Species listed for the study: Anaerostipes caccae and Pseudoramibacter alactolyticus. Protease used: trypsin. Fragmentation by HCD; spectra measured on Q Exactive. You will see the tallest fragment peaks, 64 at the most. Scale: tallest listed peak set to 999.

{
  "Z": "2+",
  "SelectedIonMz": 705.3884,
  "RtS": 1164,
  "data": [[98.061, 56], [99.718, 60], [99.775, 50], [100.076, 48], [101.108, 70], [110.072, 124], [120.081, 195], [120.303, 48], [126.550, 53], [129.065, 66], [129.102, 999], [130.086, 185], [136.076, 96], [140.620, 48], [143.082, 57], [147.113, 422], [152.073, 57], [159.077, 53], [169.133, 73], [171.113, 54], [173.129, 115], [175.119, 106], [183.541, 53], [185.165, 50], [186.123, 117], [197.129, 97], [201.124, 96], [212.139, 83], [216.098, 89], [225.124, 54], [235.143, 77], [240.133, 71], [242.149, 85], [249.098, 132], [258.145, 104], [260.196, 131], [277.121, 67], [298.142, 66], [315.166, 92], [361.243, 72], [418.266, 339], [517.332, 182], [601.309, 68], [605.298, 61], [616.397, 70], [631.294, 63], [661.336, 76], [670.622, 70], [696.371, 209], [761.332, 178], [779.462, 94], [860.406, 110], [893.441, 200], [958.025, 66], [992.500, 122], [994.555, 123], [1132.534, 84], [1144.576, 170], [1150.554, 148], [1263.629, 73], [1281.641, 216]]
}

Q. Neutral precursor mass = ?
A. Applying (m/z − 1.00728) × 2 yields 1408.762 Da.

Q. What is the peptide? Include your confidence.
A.
- KGETTNYVVGTIK (confident, 99%)

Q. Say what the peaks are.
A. 101.108 -> a_1 | 129.102 -> y_1-H2O | 130.086 -> y_1-NH3 | 136.076 -> immonium Y | 147.113 -> y_1 | 186.123 -> b_2 | 240.133 -> internal VGT-H2O | 258.145 -> internal VGT | 260.196 -> y_2 | 298.142 -> b_3-NH3 | 315.166 -> b_3 | 361.243 -> y_3 | 418.266 -> y_4 | 517.332 -> y_5 | 616.397 -> y_6 | 631.294 -> b_6 | 696.371 -> precursor-H2O^2 | 779.462 -> y_7 | 893.441 -> b_8 | 992.500 -> b_9 | 994.555 -> y_9 | 1150.554 -> b_11

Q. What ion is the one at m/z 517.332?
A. m/z 517.332 represents y_5, namely the last 5 residues (VGTIK), charge 1+.